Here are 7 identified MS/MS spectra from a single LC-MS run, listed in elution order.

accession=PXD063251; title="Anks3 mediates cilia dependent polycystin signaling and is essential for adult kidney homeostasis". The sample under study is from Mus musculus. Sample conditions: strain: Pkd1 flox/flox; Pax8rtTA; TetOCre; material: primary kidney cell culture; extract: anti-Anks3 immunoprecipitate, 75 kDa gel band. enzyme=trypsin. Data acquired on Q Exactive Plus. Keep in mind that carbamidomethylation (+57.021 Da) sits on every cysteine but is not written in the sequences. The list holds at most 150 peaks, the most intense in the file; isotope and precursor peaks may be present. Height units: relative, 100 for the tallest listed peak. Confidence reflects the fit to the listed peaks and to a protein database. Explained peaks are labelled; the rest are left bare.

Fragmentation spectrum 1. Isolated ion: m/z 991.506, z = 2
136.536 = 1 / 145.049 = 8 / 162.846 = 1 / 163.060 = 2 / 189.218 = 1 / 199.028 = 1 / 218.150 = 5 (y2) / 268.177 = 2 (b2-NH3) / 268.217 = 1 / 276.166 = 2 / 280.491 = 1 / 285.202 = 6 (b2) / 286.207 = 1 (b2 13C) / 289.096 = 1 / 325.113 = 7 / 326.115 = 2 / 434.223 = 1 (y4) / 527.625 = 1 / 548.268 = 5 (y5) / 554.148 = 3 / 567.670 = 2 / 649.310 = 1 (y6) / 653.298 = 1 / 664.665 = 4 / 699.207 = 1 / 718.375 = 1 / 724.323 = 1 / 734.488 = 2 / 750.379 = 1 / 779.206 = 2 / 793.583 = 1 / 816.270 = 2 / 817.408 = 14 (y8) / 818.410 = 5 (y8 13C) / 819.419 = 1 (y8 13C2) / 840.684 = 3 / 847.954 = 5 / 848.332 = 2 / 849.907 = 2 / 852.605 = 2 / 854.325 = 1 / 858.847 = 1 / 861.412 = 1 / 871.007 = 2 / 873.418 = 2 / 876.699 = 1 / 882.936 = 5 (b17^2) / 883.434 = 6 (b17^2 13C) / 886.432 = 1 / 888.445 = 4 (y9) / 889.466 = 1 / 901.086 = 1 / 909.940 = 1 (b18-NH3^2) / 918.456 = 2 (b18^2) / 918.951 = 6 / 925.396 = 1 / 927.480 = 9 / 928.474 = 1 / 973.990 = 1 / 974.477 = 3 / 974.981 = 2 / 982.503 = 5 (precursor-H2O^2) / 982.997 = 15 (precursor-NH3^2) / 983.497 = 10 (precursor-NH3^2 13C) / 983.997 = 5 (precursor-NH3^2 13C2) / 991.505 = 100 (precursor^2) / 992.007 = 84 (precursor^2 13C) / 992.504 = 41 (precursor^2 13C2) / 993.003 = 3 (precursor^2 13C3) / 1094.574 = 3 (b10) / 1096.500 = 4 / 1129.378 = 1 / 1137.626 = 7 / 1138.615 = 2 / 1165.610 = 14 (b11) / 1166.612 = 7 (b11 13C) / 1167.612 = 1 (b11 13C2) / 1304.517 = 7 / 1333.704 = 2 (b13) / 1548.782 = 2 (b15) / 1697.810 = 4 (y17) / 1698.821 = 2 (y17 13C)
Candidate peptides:
- RKPPTANNSQAPATNSEAK: fairly confident
Elemental formula: C81H136N28O30
Share of listed intensity explained: 75%
Measured neutral mass: 1980.997 Da

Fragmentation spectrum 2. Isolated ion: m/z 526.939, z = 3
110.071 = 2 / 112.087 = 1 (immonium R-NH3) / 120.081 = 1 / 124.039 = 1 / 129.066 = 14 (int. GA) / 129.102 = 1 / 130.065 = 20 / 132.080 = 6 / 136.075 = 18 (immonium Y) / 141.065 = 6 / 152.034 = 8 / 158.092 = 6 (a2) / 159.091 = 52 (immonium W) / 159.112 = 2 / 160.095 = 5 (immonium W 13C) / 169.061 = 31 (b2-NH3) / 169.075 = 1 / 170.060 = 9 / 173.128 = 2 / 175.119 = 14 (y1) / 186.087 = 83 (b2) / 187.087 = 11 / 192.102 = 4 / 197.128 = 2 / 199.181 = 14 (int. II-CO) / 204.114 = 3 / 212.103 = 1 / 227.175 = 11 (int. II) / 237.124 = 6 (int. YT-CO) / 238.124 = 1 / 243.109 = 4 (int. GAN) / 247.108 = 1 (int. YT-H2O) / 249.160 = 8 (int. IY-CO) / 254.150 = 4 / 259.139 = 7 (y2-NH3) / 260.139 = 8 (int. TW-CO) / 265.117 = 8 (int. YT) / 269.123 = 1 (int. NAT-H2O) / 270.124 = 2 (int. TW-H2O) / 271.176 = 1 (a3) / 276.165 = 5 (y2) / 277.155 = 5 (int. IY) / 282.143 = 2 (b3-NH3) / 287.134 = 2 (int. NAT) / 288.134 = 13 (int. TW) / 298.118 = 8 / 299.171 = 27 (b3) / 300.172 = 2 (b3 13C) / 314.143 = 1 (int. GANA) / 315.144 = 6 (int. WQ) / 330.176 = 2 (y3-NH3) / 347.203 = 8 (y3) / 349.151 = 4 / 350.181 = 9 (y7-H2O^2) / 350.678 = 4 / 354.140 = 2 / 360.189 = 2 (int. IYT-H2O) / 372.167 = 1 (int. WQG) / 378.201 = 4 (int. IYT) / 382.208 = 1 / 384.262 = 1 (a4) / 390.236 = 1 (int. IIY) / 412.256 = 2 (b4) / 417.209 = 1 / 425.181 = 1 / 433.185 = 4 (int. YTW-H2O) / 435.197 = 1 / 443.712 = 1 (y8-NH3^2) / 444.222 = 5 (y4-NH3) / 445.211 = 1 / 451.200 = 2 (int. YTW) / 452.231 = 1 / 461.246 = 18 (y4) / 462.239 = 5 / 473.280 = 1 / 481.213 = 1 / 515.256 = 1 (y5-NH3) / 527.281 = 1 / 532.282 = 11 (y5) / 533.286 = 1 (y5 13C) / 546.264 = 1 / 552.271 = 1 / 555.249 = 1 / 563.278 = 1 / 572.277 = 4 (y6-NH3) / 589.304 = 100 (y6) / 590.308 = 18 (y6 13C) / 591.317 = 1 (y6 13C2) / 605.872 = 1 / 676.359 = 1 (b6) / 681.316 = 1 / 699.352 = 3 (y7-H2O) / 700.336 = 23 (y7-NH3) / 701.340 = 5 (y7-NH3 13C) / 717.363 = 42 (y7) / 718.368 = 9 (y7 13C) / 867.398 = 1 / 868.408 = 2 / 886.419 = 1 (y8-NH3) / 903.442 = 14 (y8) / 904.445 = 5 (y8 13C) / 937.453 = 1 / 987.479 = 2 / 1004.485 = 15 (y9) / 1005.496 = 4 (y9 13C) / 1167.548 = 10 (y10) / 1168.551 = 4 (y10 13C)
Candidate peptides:
- GQIIYTWQGANATR: confident
Elemental formula: C70H107N21O21
Share of listed intensity explained: 84%
Measured neutral mass: 1577.795 Da

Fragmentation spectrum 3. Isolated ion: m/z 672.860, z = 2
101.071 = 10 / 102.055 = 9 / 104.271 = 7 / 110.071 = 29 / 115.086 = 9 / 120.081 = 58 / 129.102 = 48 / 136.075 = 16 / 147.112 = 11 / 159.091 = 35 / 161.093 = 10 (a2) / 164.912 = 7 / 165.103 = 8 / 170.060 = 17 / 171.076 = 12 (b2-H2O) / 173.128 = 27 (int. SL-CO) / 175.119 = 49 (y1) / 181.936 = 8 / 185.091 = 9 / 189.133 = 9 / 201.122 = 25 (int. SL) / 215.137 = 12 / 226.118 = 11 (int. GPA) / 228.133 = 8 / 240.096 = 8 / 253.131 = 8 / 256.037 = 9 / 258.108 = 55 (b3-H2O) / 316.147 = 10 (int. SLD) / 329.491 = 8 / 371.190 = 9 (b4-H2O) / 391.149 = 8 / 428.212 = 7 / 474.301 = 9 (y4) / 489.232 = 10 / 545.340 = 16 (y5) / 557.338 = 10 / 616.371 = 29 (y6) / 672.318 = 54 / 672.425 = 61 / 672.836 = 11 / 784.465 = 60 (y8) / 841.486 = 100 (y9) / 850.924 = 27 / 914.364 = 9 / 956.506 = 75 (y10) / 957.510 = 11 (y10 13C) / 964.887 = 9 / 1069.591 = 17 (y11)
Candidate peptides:
- TSSLDGPAAAVLSR: confident
Elemental formula: C56H97N17O21
Share of listed intensity explained: 49%
Measured neutral mass: 1343.705 Da

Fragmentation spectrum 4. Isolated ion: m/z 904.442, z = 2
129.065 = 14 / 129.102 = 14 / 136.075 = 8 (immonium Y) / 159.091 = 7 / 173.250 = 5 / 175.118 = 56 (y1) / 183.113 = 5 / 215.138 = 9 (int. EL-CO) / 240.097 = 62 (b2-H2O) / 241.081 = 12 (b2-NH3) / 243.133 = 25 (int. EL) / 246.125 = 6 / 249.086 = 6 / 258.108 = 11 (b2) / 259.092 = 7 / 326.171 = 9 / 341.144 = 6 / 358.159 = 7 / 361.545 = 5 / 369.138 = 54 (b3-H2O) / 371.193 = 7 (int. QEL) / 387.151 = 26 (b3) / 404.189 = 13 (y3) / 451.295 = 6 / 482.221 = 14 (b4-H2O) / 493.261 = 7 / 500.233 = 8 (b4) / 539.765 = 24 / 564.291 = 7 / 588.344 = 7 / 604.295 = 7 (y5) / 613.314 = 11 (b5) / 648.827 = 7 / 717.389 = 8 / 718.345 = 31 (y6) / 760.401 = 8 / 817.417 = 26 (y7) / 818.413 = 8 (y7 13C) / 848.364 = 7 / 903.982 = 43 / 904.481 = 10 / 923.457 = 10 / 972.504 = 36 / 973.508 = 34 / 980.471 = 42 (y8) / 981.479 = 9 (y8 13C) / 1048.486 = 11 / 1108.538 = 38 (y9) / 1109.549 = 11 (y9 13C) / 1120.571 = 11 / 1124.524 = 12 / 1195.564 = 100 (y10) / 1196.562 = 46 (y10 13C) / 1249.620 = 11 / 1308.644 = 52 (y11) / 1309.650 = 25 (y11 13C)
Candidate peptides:
- EQELLSQYVNTVNDR: confident
Elemental formula: C76H122N22O29
Share of listed intensity explained: 67%
Measured neutral mass: 1806.869 Da

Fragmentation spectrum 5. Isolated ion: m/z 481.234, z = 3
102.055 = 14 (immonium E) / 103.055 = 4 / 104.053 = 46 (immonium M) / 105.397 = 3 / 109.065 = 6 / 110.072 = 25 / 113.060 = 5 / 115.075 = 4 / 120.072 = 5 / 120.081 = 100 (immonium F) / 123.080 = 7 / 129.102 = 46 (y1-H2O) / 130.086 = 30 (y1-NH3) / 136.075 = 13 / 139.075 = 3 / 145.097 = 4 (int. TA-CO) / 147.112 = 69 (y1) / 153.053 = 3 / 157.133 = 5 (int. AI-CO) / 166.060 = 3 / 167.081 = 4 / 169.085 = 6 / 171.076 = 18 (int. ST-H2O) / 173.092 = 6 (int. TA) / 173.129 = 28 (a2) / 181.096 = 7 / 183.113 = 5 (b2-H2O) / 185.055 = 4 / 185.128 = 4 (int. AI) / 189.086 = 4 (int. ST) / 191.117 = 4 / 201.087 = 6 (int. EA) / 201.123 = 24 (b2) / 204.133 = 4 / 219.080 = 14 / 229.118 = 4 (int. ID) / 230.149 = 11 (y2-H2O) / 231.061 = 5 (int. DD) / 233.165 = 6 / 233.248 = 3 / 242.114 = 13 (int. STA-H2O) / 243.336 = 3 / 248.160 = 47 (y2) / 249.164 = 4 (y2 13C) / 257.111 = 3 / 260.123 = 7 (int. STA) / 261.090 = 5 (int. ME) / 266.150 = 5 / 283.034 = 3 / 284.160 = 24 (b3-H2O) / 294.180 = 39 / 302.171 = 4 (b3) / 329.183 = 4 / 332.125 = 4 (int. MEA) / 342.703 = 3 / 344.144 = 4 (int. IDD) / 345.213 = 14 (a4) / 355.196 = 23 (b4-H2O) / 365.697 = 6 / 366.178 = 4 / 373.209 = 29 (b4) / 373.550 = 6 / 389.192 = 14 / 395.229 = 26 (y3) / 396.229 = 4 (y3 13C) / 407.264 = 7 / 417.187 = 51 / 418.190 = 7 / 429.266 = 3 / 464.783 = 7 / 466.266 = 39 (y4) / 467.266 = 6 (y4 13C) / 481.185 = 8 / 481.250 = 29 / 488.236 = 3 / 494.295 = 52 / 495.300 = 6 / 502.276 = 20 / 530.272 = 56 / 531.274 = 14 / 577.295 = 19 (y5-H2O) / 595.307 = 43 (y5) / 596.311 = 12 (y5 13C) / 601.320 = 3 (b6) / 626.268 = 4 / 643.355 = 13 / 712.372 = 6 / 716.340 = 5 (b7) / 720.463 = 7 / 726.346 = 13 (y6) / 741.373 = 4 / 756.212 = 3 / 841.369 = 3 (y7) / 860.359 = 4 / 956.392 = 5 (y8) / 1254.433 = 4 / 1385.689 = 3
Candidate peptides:
- ISTAIDDMEAFTK: confident
Elemental formula: C62H100N14O23S
Share of listed intensity explained: 60%
Measured neutral mass: 1440.680 Da

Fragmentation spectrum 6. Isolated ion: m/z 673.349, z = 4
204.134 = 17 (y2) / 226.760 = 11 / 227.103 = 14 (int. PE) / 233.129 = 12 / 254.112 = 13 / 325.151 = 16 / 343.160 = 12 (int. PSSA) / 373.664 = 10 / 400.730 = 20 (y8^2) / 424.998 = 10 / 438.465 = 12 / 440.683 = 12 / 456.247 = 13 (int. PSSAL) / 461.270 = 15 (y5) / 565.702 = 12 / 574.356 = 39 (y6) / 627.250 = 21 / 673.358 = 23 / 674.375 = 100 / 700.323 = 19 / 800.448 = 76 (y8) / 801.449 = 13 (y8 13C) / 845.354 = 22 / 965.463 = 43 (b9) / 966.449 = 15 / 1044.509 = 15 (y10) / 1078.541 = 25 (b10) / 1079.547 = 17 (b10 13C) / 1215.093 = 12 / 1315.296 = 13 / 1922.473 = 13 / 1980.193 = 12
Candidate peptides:
- KYDLESASAILPSSALEDPELGSLGK: fairly confident
Elemental formula: C118H192N28O43
Share of listed intensity explained: 47%
Measured neutral mass: 2689.367 Da

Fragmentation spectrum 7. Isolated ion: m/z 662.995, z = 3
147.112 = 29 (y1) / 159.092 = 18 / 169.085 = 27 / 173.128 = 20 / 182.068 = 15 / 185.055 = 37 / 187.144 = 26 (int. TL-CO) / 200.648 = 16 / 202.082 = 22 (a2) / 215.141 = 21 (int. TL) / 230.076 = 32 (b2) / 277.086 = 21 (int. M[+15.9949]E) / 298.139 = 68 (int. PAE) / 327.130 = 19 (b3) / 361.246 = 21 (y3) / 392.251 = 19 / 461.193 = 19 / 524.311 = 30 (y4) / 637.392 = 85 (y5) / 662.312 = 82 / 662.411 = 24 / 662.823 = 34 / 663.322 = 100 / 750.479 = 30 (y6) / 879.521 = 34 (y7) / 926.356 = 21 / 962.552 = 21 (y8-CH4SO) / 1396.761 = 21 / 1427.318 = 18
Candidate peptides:
- DNPAEYASLM[+15.9949]EILYTLK: confident
Elemental formula: C89H139N19O30S
Share of listed intensity explained: 49%
Measured neutral mass: 1985.963 Da